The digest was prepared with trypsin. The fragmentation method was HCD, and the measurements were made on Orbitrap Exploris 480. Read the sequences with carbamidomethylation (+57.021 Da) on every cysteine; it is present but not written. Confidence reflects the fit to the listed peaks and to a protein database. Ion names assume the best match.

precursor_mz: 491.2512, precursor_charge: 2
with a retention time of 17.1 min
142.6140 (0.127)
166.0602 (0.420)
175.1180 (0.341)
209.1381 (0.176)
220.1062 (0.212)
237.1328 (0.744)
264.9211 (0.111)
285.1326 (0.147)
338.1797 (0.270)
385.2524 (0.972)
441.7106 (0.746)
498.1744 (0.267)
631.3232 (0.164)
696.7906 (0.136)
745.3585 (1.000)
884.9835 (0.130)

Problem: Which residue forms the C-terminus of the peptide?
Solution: Arginine (R)

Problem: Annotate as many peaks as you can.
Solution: y1 at 175.1180, a2 at 209.1381, b2 at 237.1328, y3 at 385.2524, y7^2 at 441.7106, int(HNMD) at 498.1744, y5 at 631.3232, y6 at 745.3585

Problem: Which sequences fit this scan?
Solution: VHNMDPLR (near certain, 99%)

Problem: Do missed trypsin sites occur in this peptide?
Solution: No site was missed.

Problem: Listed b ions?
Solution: b2.